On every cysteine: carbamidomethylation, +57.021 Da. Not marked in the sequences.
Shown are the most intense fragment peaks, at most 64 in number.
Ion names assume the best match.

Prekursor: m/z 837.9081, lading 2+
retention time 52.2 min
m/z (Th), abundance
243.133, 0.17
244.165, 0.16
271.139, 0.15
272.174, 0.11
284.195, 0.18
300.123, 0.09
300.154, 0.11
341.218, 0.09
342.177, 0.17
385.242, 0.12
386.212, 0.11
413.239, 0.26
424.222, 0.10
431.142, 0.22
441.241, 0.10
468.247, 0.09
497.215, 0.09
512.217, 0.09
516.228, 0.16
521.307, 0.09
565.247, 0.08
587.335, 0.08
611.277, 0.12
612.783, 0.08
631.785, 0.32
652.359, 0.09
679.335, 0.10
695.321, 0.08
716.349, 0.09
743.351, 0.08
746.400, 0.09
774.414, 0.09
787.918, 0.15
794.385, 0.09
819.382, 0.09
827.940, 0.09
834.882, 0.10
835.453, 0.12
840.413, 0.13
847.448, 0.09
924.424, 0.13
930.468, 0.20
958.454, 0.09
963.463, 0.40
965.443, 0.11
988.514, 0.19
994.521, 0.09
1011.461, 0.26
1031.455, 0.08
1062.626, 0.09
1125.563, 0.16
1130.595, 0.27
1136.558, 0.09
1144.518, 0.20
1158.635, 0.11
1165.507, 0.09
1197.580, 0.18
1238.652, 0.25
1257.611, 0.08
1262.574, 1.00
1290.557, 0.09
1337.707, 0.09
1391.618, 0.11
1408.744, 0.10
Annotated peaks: 963.463 y9 | 1262.574 y12 | 631.785 y12²⁺ | 1391.618 y13 | 284.195 b3 | 413.239 b4 | 385.242 a4
Suggested sequence: VAIEPSDPADMSALMK [fairly high]
Mods: none | Molecular formula: C71H119N17O25S2 | Mass error: +0.7 ppm | Backbone bonds with an ion: 3 of 15

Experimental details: The sample was sourced from Arabidopsis thaliana. Recorded for this sample: extract: IgG bead affinity purification, in-gel tryptic digest. The protease used was trypsin. Source instrument: maXis.